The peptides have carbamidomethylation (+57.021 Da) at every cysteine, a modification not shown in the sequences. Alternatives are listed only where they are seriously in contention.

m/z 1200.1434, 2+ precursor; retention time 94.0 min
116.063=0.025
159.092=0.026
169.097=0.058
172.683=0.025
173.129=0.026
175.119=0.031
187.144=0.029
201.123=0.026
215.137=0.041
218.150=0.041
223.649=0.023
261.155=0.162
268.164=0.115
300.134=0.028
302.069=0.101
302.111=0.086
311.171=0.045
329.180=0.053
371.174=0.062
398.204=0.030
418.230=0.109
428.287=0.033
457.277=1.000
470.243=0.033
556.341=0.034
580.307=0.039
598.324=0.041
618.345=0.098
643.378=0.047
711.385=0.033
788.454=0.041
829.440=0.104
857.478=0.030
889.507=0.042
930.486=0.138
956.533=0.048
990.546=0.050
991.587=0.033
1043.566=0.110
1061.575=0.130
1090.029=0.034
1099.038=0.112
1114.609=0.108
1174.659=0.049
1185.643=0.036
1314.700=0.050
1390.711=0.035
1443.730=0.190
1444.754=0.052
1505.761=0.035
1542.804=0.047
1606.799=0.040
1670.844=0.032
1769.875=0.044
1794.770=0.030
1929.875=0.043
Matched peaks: y2 at 261.155, y4 at 457.277, y5 at 556.341, y6 at 643.378, y8 at 829.440, y9 at 930.486, y10 at 1043.566, y11 at 1114.609, y12 at 1185.643, y13 at 1314.700, y14 at 1443.730, y15 at 1542.804, y16 at 1670.844, b8 at 857.478, b9 at 956.533, b6-H2O at 598.324, int SL-CO at 173.129, int LT-CO at 187.144, int SL at 201.123, int LT at 215.137, int PVN at 311.171, int INT at 329.180
Candidates:
1. LINTSSLQVEEAALTGESVPVNK (90%)
PTMs: none
Matched intensity: 58%
Bond coverage: 13 of 22
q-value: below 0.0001
Species: Liquorilactobacillus hordei
Order not shown by the fragments: L1-L7, G16-E17, P20-V21, N22-K23

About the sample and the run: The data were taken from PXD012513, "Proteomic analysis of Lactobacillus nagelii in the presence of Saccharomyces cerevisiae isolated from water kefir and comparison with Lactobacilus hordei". Recorded for this sample: organism: Liquorilactobacillus hordei; strain: TMW 1.1822; material: whole culture cells; treatment: none (single culture); time: 10 hour; medium: water kefir medium. Digestion was done with trypsin. Peptides were fragmented with HCD and the spectra were recorded on Q Exactive HF.